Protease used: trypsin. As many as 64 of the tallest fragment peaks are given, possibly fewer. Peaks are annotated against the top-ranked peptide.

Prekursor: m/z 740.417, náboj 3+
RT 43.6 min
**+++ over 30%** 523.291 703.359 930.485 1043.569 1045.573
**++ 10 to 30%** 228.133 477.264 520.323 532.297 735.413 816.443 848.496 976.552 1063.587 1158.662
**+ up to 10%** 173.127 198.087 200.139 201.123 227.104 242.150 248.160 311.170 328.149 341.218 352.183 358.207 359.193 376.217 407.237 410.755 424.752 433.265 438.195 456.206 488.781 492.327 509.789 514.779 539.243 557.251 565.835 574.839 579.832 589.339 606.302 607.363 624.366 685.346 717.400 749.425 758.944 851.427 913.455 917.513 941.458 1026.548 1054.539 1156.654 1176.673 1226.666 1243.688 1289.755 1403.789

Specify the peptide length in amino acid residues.
20 residues.

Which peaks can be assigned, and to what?
mz,ion
703.359,y6
930.485,y8
523.291,b10-18^2
1045.573,b10-18
1043.569,y9
848.496,b8
735.413,b7
1063.587,b10
816.443,y7
532.297,b10^2
477.264,y4
976.552,b9
1158.662,b11-18
520.323,b5
228.133,internal LN
1243.688,y11
488.781,b9^2
758.944,b14^2
1176.673,b11
1026.548,y9-17
685.346,y6-18
407.237,b4
913.455,y8-17
579.832,b11-18^2
717.400,b7-18
352.183,y6^2
456.206,internal PETQ
173.127,internal IS-28
227.104,internal PE
200.139,internal LN-28
341.218,internal ILN
1289.755,b12
328.149,internal PET
376.217,y3
606.302,y5
424.752,b8^2
359.193,y3-17
1156.654,y10
492.327,a5
557.251,internal PETQT
242.150,internal QL
248.160,y2
201.123,internal IS
1403.789,b13
1226.666,y11-17
358.207,y3-18
589.339,b6-18

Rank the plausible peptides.
1. VGIHISQLQSILNLPETQTK (secure)

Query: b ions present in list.
b4, b5, b7, b8, b9, b10, b11, b12, b13 and b14.